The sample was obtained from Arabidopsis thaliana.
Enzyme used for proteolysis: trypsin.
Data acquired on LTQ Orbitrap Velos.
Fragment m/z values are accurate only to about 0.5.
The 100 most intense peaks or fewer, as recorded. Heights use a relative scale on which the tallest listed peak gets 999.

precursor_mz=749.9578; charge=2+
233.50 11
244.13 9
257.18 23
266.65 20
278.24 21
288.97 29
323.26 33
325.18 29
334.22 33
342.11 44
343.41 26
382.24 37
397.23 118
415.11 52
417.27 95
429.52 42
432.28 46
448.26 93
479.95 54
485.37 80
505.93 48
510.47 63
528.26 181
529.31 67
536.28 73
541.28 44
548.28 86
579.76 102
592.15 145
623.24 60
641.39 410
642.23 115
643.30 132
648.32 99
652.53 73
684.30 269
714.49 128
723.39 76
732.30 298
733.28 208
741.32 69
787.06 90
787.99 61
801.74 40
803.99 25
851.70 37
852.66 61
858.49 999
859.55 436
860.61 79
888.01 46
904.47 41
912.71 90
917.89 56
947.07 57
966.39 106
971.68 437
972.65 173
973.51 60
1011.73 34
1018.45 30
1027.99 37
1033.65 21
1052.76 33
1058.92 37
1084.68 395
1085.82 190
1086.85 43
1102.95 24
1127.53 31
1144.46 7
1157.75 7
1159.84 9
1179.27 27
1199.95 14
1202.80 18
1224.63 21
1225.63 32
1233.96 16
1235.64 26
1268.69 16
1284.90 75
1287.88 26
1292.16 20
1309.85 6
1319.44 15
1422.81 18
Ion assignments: 448.26 y4, 648.32 y6 +LS, 858.49 y8 +PL, 971.68 y9 +I, 1084.68 y10 +L, 1284.90 y12 +SI, 643.30 y12^2, 415.11 b4, 528.26 b5 +L, 641.39 b6 +I, 397.23 b4-18, 1033.65 b10-18, 529.31 b5+i, 642.23 b6+i, 859.55 y8+i, 972.65 y9+i, 1085.82 y10+i
Best hit: DVSILIPLLSSLTK
ID confidence: strong, 90%
Other contenders: none close
Modifications: none; Explained intensity: 51%; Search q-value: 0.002